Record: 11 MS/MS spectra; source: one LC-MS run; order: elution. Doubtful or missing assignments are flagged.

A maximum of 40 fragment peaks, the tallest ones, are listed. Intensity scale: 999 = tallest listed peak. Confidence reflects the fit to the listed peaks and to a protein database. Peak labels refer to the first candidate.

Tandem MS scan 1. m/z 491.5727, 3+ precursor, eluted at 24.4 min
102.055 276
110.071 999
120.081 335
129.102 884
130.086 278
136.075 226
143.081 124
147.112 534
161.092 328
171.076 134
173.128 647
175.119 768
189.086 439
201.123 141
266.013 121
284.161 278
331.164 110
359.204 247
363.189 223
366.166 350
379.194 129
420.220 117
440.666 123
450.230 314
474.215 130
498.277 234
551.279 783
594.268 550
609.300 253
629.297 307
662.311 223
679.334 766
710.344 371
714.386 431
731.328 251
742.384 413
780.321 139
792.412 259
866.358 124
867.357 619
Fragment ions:
- 102.06: immonium E
- 110.07: immonium H
- 175.12: y1
- 366.17: y6²⁺
- 420.22: y4
- 594.27: y5
- 629.30: b6
- 714.39: a7
- 731.33: y6
- 742.38: b7
Best candidate: RGEQSALHC[Propionamide]SGTR, probability 40%

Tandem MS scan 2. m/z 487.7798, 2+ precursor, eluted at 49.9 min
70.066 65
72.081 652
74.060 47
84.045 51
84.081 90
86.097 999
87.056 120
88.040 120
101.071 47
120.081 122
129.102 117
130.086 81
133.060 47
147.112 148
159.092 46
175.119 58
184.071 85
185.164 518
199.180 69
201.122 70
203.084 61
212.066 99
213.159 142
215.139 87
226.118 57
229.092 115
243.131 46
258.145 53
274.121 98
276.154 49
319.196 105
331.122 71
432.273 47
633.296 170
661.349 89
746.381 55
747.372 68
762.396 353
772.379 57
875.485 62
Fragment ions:
- 72.08: immonium V
- 74.06: immonium T
- 84.08: immonium K-NH3
- 86.10: immonium L/I
- 87.06: immonium N
- 88.04: immonium D
- 129.10: y1-H2O
- 130.09: y1-NH3
- 147.11: y1
- 185.16: a2
- 201.12: y2-NH3
- 213.16: b2
- 215.14: int LT
- 319.20: y3
- 331.12: int TND
- 661.35: y6
- 762.40: y7
- 875.49: y8
Best candidate: VLTNDLTAK, probability 99%
Modifications: none
Backbone bonds with an ion: 5 of 8
Protein: Scinderin (Scin, Q60604)

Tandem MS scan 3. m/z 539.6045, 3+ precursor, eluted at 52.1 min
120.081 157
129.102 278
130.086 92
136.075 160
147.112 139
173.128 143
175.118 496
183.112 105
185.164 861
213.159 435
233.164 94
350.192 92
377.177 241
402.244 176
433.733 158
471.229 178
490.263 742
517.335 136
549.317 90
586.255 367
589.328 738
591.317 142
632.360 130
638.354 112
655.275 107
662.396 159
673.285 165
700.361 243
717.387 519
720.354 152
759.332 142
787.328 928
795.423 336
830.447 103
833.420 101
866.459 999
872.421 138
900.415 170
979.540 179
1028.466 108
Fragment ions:
- 175.12: y1
- 185.16: int VL-CO
- 213.16: int VL
- 350.19: y6-H2O²⁺
- 377.18: y3
- 471.23: b4
- 490.26: y4
- 586.26: b5
- 589.33: y5
- 655.28: b6-H2O
- 673.29: b6
- 700.36: y6-NH3
- 717.39: y6
- 759.33: a7
- 787.33: b7
- 872.42: a8
- 900.42: b8
- 1028.47: b9
Best candidate: RANEN[Deamidated]SNIQVLSDR, probability 95%
Modifications: deamidation on N5
Backbone bonds with an ion: 9 of 13
Protein: Pre-mRNA 3'-end-processing factor FIP1 (Fip1l1, Q9D824)

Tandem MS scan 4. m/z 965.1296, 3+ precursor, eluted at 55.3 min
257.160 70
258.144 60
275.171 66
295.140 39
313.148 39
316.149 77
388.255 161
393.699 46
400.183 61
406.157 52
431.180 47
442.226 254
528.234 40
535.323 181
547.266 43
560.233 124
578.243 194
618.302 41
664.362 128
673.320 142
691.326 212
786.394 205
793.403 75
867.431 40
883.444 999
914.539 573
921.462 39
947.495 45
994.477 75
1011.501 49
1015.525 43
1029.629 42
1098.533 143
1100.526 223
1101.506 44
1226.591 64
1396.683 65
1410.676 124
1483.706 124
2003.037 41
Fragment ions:
- 295.14: int QSP-H2O
- 313.15: int QSP
- 393.70: y7²⁺
- 400.18: int QSPS
- 442.23: y8²⁺
- 547.27: y4
- 618.30: y5
- 786.39: y7
- 883.44: y8
- 994.48: y9-NH3
- 1011.50: y9
- 1098.53: y10
- 1100.53: b11
- 1226.59: y11
- 1396.68: b14
- 1410.68: y13
- 1483.71: b15
Best candidate: AKDQPDGTSLSPAQSPSQSQPPAAC[Carbamidomethyl]TPR[Methyl], probability 40%

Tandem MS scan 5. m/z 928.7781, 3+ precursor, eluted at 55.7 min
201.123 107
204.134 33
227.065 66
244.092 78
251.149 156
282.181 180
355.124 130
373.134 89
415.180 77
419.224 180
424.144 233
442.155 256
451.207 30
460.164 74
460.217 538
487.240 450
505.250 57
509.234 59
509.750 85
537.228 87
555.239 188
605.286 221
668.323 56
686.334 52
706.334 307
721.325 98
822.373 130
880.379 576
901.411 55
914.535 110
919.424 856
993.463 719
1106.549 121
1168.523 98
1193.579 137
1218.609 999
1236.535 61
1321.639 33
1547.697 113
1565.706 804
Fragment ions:
- 509.75: b10²⁺
- 686.33: y6-NH3
- 706.33: y12²⁺
- 919.42: y16²⁺
- 1218.61: b12-H2O
Best candidate: HQEPILN[Deamidated]GGAAFHC[Carbamidomethyl]ARTYGNKEGQK, probability 35%; HQ[Deamidated]EPILNGGAAFHC[Carbamidomethyl]ARTYGNKEGQK, probability 5%

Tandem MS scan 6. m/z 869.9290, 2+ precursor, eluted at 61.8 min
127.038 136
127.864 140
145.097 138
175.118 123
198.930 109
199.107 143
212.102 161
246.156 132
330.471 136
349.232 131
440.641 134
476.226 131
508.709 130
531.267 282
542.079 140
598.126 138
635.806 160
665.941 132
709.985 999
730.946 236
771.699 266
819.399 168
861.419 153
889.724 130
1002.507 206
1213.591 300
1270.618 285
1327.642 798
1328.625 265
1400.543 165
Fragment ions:
- 175.12: y1
- 199.11: b2
- 212.10: int PN
- 246.16: y2
- 531.27: y4-H2O
- 635.81: y12²⁺
- 819.40: y16²⁺
- 861.42: prec-NH3²⁺
- 1002.51: y8
- 1213.59: y11
- 1270.62: y12
- 1327.64: y13
Best candidate: TPNVGGPGGPQVEW[Oxidation]TAR, probability 65%

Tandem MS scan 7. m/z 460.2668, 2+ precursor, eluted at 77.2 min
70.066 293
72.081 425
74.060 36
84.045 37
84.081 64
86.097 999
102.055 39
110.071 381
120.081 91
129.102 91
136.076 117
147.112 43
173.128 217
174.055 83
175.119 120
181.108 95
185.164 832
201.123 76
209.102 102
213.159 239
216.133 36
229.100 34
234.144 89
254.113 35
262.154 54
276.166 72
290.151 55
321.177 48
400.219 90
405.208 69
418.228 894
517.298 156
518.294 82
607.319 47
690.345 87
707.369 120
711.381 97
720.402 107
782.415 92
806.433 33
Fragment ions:
- 70.07: immonium P
- 72.08: immonium V
- 84.08: immonium K-NH3
- 86.10: immonium L/I
- 129.10: y1-H2O
- 147.11: y1
- 185.16: a2
- 213.16: b2
- 216.13: y2-H2O
- 234.14: y2
- 262.15: int VW[Trp->Kynurenin]-CO
- 290.15: int VW[Trp->Kynurenin]
- 321.18: y3
- 400.22: y4-H2O
- 418.23: y4
- 517.30: y5
- 690.35: y6-NH3
- 707.37: y6
- 806.43: y7
Best candidate: LVW[Trp->Kynurenin]VPSSK, probability 90%
Modifications: oxidation to kynurenine on W3
Backbone bonds with an ion: 7 of 7
Protein: Myosin-9 (Myh9, Q8VDD5)

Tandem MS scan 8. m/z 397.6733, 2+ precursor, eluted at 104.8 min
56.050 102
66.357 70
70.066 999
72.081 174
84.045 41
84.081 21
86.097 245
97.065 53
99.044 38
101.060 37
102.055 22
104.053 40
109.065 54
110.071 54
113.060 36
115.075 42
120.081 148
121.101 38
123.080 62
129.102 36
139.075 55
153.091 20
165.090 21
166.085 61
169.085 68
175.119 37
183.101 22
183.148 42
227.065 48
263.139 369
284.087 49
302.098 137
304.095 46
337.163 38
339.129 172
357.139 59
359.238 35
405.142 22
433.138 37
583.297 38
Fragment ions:
- 70.07: immonium P
- 72.08: immonium V
- 84.05: immonium E-H2O
- 102.06: a1
- 104.05: immonium M
- 120.08: immonium F
- 166.09: y1
- 227.07: b2-H2O
- 263.14: y2
- 284.09: b3-H2O
- 302.10: b3
- 304.10: int DGM
- 405.14: a4
- 433.14: b4
Best candidate: EDGMVPF, probability 90%
Modifications: none
Backbone bonds with an ion: 4 of 6
Protein: RNA-binding protein FXR1 (Fxr1, Q61584)

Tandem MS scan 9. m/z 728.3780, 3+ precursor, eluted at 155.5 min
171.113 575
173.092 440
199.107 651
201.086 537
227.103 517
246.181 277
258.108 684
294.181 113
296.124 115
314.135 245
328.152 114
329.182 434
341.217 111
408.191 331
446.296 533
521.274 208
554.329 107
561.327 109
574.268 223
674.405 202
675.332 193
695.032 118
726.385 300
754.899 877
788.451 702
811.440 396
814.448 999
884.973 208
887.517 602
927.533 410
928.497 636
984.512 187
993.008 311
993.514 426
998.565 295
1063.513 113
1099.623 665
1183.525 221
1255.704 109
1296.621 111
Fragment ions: no ion series assigned
Best candidate: none found

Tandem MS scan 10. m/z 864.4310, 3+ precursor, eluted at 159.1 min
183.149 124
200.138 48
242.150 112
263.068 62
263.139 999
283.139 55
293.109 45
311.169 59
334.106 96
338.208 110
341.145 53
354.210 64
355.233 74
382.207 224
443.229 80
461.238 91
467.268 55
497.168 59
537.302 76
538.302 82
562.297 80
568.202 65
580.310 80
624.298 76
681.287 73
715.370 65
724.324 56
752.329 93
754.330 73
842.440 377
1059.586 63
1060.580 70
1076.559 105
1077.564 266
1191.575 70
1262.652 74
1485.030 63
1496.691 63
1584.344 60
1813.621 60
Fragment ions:
- 263.07: b2
- 263.14: y2
- 283.14: int GAGP
- 311.17: int GVPG
- 334.11: b3
- 382.21: int PGVGA
- 443.23: y4-H2O
- 461.24: y4
- 497.17: b4
- 568.20: b5
- 681.29: b6
- 752.33: b7
- 842.44: y9
Best candidate: M[Oxidation]DAYALAPYSGAGPLVGVPGVGAPTPF, probability 90%
Modifications: oxidation on M1
Backbone bonds with an ion: 9 of 26
Protein: Protein FAM83H (Fam83h, Q148V8)

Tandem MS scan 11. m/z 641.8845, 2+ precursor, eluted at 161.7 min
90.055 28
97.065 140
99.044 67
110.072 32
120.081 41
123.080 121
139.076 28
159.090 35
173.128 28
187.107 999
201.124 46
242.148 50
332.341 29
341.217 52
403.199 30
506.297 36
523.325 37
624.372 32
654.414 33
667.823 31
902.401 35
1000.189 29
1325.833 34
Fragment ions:
- 90.06: y1
- 173.13: int LS-CO
- 187.11: y2
- 201.12: int LS
- 242.15: b2
- 341.22: b3
- 523.33: b5-H2O
- 654.41: b6
Best candidate: QLVLSLLSLEPA, probability 80%

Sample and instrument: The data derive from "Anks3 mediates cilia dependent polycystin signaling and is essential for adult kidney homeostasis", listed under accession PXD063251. Organism(s): Mus musculus. Sample details: strain: Pkd1 flox/flox; Pax8rtTA; TetOCre; material: primary kidney cell culture; extract: anti-Anks3 immunoprecipitate, 75 kDa gel band. The enzyme used for digestion was trypsin. Measurements were performed with Q Exactive Plus as the instrument.